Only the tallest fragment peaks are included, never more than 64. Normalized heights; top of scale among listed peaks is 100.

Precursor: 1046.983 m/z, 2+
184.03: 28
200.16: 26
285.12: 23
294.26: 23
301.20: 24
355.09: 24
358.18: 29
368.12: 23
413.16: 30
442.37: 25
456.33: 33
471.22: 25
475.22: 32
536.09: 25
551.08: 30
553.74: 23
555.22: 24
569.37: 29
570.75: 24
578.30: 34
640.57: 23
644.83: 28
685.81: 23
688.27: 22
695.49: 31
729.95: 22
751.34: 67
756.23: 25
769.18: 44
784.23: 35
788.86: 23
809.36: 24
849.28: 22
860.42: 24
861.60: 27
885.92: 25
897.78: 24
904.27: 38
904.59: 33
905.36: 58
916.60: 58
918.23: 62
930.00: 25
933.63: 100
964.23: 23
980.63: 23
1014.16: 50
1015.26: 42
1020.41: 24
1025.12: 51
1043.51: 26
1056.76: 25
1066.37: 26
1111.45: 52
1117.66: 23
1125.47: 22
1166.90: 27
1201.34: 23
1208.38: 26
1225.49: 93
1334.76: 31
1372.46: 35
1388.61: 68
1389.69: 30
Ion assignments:
1225.49	y11
1388.61	y12
751.34	y6
1111.45	y10
1389.69	y12 iso1
930.00	y17^2
294.26	a3
849.28	y7-17
688.27	b7-17
Proposed peptides:
  AYSAAQLYNSTGDYAEVNR (confidence 90%)
Molecular formula: C90H133N25O33 | Calculated monoisotopic mass: 2091.9498 Da | Explained intensity: 19% | Protein's organism: Trichodesmium erythraeum | Measured neutral mass: 2091.951 Da | Order not shown by the fragments: A1-Y2, S3-L7, S10-D13, Y14-R19

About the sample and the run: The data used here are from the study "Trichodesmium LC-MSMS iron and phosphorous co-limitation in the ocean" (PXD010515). The sample derives from Trichodesmium erythraeum IMS101. The proteins were cleaved with trypsin. Analysis was carried out on Orbitrap Fusion. Low-resolution MS/MS; allow 0.5 m/z on fragment masses.